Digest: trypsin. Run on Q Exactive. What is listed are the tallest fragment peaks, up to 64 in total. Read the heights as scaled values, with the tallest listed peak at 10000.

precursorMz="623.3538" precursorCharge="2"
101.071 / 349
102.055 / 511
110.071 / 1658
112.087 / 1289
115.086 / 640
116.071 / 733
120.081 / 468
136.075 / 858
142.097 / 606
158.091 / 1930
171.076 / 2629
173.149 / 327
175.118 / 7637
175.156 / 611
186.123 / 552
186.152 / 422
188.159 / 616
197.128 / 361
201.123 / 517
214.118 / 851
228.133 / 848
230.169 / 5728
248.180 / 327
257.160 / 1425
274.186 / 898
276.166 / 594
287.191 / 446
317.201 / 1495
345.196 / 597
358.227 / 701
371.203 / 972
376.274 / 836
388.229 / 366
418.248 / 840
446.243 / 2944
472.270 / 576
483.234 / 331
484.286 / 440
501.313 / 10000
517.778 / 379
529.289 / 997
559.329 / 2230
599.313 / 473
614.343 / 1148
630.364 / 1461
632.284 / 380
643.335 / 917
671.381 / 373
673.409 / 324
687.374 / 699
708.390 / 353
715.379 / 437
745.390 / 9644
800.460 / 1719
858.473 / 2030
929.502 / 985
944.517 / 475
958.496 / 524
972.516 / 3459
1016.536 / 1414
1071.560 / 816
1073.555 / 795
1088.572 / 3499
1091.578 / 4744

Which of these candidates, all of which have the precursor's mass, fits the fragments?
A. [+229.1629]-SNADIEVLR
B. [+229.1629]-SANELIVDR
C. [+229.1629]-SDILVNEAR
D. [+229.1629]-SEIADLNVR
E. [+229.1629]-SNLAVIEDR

D, which is [+229.1629]-SEIADLNVR. b and y ions matched to peaks: 4 for A, 4 for B, 3 for C, 14 for D and 3 for E.

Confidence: 99%
Fragment annotation: 102.055: Imm-E, 112.087: Imm-R-NH3, 158.091: y1-NH3, 175.118: y1, 186.123: NV-CO internal, 214.118: NV internal, 228.133: LN internal, 230.169: tag ion, 257.160: y2-NH3, 274.186: y2, 317.201: b1, 371.203: y3-NH3, 388.229: y3, 418.248: a2, 446.243: b2, 484.286: y4-NH3, 501.313: y4, 559.329: b3, 599.313: y5-NH3, 614.343: prec-H2O++, 630.364: b4, 687.374: y6, 745.390: b5, 800.460: y7, 858.473: b6, 929.502: y8, 944.517: a7, 972.516: b7